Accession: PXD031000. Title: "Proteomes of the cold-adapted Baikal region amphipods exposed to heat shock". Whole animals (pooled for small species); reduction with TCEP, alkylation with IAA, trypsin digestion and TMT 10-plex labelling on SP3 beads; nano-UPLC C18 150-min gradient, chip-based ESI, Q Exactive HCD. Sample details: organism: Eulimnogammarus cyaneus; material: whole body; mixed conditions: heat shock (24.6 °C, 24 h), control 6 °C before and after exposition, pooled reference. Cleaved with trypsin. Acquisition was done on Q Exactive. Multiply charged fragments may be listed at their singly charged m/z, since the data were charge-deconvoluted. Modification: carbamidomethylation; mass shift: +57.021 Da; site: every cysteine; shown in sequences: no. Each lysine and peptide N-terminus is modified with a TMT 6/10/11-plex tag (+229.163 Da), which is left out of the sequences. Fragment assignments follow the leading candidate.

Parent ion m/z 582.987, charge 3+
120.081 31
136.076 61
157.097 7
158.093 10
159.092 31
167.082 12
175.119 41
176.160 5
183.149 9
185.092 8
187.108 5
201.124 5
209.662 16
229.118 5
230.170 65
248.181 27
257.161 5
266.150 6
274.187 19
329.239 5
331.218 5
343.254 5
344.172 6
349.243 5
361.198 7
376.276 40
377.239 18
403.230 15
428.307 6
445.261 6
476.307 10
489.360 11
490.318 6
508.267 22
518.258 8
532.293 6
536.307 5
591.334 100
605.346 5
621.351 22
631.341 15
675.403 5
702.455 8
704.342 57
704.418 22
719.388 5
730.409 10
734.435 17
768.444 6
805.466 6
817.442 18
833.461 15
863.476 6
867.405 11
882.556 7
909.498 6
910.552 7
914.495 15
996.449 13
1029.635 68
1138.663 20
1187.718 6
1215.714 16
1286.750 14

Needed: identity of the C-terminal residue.
It is arginine (R).

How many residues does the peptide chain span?
13 residues in total.

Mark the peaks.
b3: 591.33
whole tag: 230.17
y1: 175.12
immonium F: 120.08
b4: 704.42
y2: 274.19
b1: 377.24
y7: 817.44
y3: 403.23
b5: 833.46
y8: 914.50
b2: 476.31
y1-NH3: 158.09
y4: 518.26
a5: 805.47
a1: 349.24
y2-NH3: 257.16

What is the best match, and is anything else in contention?
FVDLEPTVVDEVR
Estimated confidence: 99%
Other contenders: none

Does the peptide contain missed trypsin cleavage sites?
No.

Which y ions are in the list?
y1, y2, y3, y4, y7 and y8.

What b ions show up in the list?
b1, b2, b3, b4 and b5.

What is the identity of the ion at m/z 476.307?
The ion b2 accounts for m/z 476.307: the first 2 residues (FV), charge 1+.